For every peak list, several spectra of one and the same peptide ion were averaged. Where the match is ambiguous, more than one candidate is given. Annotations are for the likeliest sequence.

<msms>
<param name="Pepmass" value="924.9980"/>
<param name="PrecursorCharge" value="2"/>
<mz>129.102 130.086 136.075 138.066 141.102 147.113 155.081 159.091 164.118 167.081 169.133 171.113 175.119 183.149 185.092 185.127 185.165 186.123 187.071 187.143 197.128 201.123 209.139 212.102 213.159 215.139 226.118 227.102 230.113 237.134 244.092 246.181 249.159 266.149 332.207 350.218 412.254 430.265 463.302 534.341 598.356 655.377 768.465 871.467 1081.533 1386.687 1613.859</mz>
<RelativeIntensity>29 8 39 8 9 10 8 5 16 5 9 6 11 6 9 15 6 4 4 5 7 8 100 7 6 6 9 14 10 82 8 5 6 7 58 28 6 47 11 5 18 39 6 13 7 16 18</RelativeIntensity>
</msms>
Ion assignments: 209.139 a2 | 237.134 b2 | 332.207 b3-18 | 430.265 y4 | 655.377 y7 | 129.102 y1-18 | 350.218 b3 | 598.356 y6 | 1386.687 y14 | 185.127 int(LA) | 871.467 y9 | 463.302 b4 | 147.113 y1 | 226.118 int(GPA) | 185.092 int(PS) | 155.081 int(GP) | 201.123 int(TV) | 130.086 y1-17 | 1081.533 b10 | 266.149 int(PAP) | 171.113 int(IG) | 412.254 y4-18 | 185.165 int(VL-28) | 768.465 y8 | 213.159 int(VL) | 534.341 b5 | 246.181 y2 | 167.081 int(PS-18) | 187.071 int(AD)
Best hit: HVLLADETVCIGPAPSVK, 99%
Mods: none
Chemical formula: C82H137N21O25S
Theoretical neutral mass: 1847.9815 Da
Matched intensity: 75%
Taxon: Escherichia coli
Stretches of unproven order: H1-V2, D6-V9, P13-A14, P15-S16

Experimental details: Sampled organism(s): Escherichia coli. Precursors were fragmented using HCD.